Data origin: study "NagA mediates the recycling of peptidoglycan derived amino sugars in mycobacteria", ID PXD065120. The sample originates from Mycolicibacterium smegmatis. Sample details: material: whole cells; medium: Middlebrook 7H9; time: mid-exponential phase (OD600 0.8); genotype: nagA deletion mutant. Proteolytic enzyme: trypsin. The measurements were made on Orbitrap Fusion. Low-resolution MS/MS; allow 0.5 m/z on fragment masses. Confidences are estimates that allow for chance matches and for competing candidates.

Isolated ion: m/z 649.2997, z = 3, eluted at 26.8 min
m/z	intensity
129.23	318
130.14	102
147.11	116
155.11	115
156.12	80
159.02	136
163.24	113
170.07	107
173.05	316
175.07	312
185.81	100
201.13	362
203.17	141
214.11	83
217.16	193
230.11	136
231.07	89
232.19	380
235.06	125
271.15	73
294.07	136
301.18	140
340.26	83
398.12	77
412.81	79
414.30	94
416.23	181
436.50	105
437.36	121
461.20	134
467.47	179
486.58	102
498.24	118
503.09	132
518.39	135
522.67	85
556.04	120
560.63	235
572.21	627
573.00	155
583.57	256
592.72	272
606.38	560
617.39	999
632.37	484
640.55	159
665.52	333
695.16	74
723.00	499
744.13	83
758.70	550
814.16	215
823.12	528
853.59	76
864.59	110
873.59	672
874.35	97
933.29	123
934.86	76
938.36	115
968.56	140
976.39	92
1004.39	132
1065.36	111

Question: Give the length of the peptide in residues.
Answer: It has 18 residues.

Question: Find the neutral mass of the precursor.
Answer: The m/z less the proton mass (1.00728), all multiplied by 3, is 1944.877 Da.

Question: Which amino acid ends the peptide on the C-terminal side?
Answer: Arginine, i.e. R.

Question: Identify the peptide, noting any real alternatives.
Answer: AETEADADVGDRANDQIR (0.99)

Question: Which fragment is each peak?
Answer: 617.39 -> b6, 873.59 -> y16 2+, 572.21 -> y10 2+, 758.70 -> y14 2+, 823.12 -> y15 2+, 723.00 -> y13 2+, 201.13 -> b2, 665.52 -> y12 2+, 173.05 -> a2, 175.07 -> y1, 416.23 -> y3, 938.36 -> y17 2+, 522.67 -> y9 2+, 398.12 -> y3-H2O, 271.15 -> y2-NH3

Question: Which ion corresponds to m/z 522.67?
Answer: That's y9 2+ at m/z 522.67, in other words the last 9 residues (GDRANDQIR), charge 2+.

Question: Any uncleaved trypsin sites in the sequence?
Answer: The count is 1, after R12.

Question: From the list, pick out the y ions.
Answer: y1, y3, y9, y10, y12, y13, y14, y15, y16 and y17.

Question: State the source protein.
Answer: NAD-specific glutamate dehydrogenase (gdh, A0R1C2), residues 1082 to 1099.